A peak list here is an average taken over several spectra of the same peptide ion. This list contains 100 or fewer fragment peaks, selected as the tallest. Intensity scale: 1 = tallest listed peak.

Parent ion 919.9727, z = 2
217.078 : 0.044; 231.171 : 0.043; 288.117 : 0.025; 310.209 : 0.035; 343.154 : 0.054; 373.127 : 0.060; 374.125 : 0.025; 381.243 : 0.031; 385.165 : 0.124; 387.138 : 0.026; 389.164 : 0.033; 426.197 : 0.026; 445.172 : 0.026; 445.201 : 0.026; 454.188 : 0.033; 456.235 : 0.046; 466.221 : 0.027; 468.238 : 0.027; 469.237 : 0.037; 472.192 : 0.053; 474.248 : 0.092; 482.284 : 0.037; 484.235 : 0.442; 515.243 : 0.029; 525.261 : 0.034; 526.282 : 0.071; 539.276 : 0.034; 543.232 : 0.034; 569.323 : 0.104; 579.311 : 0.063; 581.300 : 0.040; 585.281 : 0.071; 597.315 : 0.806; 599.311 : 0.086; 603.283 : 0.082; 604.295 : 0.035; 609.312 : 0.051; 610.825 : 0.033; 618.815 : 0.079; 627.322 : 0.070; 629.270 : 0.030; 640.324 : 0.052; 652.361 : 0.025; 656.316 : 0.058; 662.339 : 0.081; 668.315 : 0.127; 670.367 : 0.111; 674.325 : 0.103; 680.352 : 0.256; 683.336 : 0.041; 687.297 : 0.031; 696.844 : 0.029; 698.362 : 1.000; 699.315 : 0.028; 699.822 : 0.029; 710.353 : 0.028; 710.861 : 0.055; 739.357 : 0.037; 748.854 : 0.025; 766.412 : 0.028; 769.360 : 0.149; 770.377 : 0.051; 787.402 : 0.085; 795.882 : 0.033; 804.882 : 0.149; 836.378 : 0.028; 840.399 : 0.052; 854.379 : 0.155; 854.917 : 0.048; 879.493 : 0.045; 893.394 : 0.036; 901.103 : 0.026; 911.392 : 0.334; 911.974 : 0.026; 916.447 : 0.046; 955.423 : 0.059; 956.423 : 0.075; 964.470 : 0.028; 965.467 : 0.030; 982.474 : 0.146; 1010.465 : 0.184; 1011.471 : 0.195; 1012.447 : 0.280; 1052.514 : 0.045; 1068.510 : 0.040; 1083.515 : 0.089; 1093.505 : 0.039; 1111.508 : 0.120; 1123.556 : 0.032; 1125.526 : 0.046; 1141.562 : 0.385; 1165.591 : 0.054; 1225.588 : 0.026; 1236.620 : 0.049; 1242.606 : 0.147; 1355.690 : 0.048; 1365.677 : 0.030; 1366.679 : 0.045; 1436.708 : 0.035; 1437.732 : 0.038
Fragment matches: 231.17 = y2 +VL, 474.25 = y5 +ADG, 603.28 = y6 +E, 674.33 = y7 +A, 787.40 = y8 +L, 916.45 = y9 +E, 1141.56 = y11 +PQ, 1242.61 = y12 +T, 1355.69 = y13 +I, 217.08 = b2 +TD, 288.12 = b3 +A, 385.17 = b4 +P, 484.24 = b5 +V, 597.32 = b6 +I, 698.36 = b7 +T, 1052.51 = b10 +PQE, 1165.59 = b11 +L, 1236.62 = b12 +A, 1365.68 = b13 +E, 1436.71 = b14 +A, 456.24 = y5-H2O, 585.28 = y6-H2O, 656.32 = y7-H2O, 1123.56 = y11-H2O, 1225.59 = y12-NH3, 1437.73 = y14-NH3, 466.22 = b5-H2O, 579.31 = b6-H2O, 680.35 = b7-H2O, 569.32 = a6, 670.37 = a7, 310.21 = internal PVI, 343.15 = internal ADGV, 373.13 = internal EADG, 381.24 = internal APVI, 468.24 = internal PQEL, 539.28 = internal PQELA, 668.32 = internal PQELAE, 374.13 = internal EADG 13C, 604.30 = y6 13C, 1366.68 = b13 13C
Assignment: TDAPVITPQELAEADGVL - 99%
Elemental formula: C80H131N19O30 | Bond coverage: 13 of 17 | Order not shown by the fragments: T1-D2, P8-Q9, D15-G16, V17-L18

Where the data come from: Source species: Zea mays. Fragmentation mode: CID.